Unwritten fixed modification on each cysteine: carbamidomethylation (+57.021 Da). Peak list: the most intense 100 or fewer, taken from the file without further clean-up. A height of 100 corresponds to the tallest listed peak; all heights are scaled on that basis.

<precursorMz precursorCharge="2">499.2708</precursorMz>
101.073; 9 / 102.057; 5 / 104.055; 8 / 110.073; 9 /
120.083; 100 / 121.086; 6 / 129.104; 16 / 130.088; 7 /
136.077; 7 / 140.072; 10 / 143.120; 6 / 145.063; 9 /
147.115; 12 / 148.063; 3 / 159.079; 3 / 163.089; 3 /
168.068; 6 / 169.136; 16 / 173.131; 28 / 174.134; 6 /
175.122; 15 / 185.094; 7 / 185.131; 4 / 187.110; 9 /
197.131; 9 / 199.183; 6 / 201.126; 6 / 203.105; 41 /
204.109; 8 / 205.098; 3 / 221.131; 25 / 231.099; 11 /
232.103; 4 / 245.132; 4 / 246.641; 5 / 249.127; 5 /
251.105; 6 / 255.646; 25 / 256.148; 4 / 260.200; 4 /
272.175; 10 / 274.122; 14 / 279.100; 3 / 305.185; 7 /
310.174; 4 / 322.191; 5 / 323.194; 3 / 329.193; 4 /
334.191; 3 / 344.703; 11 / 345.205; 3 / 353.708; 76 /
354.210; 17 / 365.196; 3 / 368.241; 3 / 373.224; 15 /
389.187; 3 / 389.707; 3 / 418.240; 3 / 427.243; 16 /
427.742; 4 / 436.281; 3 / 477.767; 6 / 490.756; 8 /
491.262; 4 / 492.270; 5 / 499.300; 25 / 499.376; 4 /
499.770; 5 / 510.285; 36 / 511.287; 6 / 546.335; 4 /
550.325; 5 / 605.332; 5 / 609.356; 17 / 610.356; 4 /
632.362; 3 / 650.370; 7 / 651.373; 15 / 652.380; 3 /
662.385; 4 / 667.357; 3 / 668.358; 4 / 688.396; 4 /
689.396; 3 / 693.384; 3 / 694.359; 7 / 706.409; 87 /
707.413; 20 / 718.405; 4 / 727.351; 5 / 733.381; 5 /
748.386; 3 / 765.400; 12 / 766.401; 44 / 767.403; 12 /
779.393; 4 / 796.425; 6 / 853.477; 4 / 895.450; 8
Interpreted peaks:
m/z 175.122: y1 +R
m/z 272.175: y2 +P
m/z 373.224: y3 +T
m/z 510.285: y4 +H
m/z 255.646: y4++
m/z 609.356: y5 +V
m/z 305.185: y5++
m/z 706.409: y6 +P
m/z 353.708: y6++
m/z 853.477: y7 +F
m/z 427.243: y7++
m/z 145.063: b1 +[Carbamyl]-T
m/z 389.187: b3 +FP
m/z 492.270: y4-H2O
m/z 246.641: y4-H2O++
m/z 688.396: y6-H2O
m/z 344.703: y6-H2O++
m/z 418.240: y7-H2O++
m/z 274.122: b2-H2O
m/z 490.756: prec-NH3++
m/z 169.136: int PV-CO
m/z 197.131: int PV
m/z 245.132: int FP
m/z 334.191: int PVH
m/z 110.073: H immonium
m/z 120.083: F immonium
m/z 121.086: F immonium iso1
m/z 256.148: y4++ iso1
m/z 345.205: y6-H2O++ iso1
m/z 354.210: y6++ iso1
m/z 427.742: y7++ iso1
m/z 491.262: prec-NH3++ iso1
m/z 511.287: y4 iso1
m/z 610.356: y5 iso1
m/z 689.396: y6-H2O iso1
m/z 707.413: y6 iso1
Possible peptides:
1) [Carbamyl]-TFPVHTPR, 0.90
Formula: C45H68N14O12
Theoretical neutral mass: 996.5141 Da
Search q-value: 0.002
Neutral mass: 996.527 Da
Residues whose order the peaks leave open: none

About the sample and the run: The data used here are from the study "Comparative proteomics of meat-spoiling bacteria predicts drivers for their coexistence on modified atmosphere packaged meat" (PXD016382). The sample: material: bacterial cells; medium: meat simulation medium; time: exponential growth phase. For digestion, trypsin was used. Instrument: Q Exactive HF-X; fragmentation: HCD.